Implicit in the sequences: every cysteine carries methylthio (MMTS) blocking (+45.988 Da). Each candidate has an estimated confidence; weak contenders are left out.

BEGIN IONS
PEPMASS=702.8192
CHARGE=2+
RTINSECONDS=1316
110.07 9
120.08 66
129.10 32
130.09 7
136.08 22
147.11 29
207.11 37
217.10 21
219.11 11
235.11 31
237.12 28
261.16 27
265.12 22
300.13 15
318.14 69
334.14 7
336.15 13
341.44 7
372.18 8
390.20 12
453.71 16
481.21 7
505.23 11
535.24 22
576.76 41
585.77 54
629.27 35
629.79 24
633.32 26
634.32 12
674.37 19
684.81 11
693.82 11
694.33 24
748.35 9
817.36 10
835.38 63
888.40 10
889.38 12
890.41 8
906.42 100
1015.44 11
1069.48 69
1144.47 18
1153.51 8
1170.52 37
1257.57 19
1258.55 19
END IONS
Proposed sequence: FSTYASDKDENK
Probability: 99%
Chemical formula: C60H89N15O24 | Theoretical neutral mass: 1403.6205 Da | Bonds covered: 11 of 11 | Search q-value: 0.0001
Peak identities:
147.11 y1 +K
261.16 y2 +N
390.20 y3 +E
505.23 y4 +D
633.32 y5 +K
748.35 y6 +D
835.38 y7 +S
906.42 y8 +A
453.71 y8^2
1069.48 y9 +Y
535.24 y9^2
1170.52 y10 +T
585.77 y10^2
1257.57 y11 +S
629.27 y11^2
235.11 b2 +FS
336.15 b3 +T
1015.44 b9
1144.47 b10 +E
129.10 y1-H2O
130.09 y1-NH3
372.18 y3-H2O
817.36 y7-H2O
888.40 y8-H2O
889.38 y8-NH3
1153.51 y10-NH3
576.76 y10-H2O^2
217.10 b2-H2O
318.14 b3-H2O
481.21 b4-H2O
207.11 a2
693.82 precursor-H2O^2
237.12 internal TY-CO
265.12 internal TY
120.08 imm. F
136.08 imm. Y

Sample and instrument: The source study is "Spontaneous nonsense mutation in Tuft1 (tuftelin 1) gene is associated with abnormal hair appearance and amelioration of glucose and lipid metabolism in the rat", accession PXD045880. In terms of species, the sample is from Rattus norvegicus. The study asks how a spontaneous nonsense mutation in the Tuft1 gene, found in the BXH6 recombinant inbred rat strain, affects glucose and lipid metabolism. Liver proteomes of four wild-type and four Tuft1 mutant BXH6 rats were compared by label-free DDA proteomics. Sample details: strain: BXH6 recombinant inbred; material: liver; genotype: wild type. For digestion, trypsin was used. Measured on Orbitrap Exploris 480 (HCD).